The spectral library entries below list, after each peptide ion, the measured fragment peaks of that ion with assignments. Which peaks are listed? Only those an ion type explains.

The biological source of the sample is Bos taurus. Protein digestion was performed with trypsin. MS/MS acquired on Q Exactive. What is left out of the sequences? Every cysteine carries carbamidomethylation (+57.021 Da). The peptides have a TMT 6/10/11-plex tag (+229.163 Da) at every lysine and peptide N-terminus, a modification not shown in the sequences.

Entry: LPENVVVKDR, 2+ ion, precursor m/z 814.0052
112.087 1 immonium R-NH3
158.093 2 y1-NH3
175.119 25 y1
227.103 2 PE internal
230.170 100 intact tag
290.146 2 y2
315.260 34 a1
341.146 3 PEN internal
343.254 48 b1
440.214 3 PENV internal
569.349 3 b3
630.378 2 y3-NH3
642.877 12 y9^2
683.397 3 b4
726.946 6 b9^2
729.443 2 y4-NH3
782.464 2 b5
804.996 6 p-H2O^2
805.491 14 p-NH3^2
828.510 2 y5-NH3
845.547 2 y5
881.539 2 b6
1058.655 4 y7
1266.735 3 y9-H2O
1267.727 5 y9-NH3
1284.749 37 y9
1452.872 5 b9
Certainty: confident, 99%

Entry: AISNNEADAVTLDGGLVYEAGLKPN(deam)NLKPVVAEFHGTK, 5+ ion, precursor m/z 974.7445
102.055 38 immonium E
110.072 19 immonium H
136.076 13 immonium Y
183.113 12 IS-H2O internal
187.071 18 AD internal
187.144 31 TL-CO internal
201.124 17 IS internal
215.139 12 TL internal
230.078 13 N(deam)N internal
230.170 100 intact tag
244.093 14 NE internal
301.208 18 b1
330.166 11 TLD internal
343.162 22 N(deam)NL internal
376.276 27 y1
414.292 73 b2
501.324 26 b3
534.346 49 y3
615.367 45 b4
671.405 21 y4
729.410 58 b5
818.475 16 y5
858.452 45 b6
879.859 14 y18^3
903.549 16 y19^3
929.489 32 b7
946.564 15 y20^3
949.567 51 y13^2
1000.917 50 y21^3
1018.556 14 y7
1033.938 35 y22^3
1044.517 65 b8
1055.608 40 y15^2
1090.641 16 y24^3
1109.644 48 y25^3
1115.554 75 b9
1147.987 50 y26^3
1185.682 35 y27^3
1214.620 42 b10
1219.366 46 y28^3
1313.743 40 y10
1319.302 12 y18^2
Certainty: probable, 85%
Alternative assignments: AISNNEADAVTLDGGLVYEAGLKPNN(deam)LKPVVAEFHGTK: unlikely, 10%

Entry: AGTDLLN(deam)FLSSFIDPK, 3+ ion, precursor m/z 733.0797
120.080 100 immonium F
173.128 2 LS-CO internal
183.112 3 LS-H2O internal
201.123 4 LS internal
207.112 4 SF-CO internal
229.117 6 DL internal
230.169 29 intact tag
233.164 4 FL-CO internal
235.106 5 SF internal
237.167 5 y2^2
261.159 2 FL internal
263.101 2 N(deam)F internal
376.274 26 y1
473.326 81 y2
574.300 19 b4
588.353 11 y3
687.384 22 b5
701.436 6 y4
800.472 8 b6
848.498 3 y5
915.495 38 b7
1022.568 2 y7
1034.562 2 a8
1062.563 11 b8
1331.693 2 b11-H2O
Certainty: confident, 99%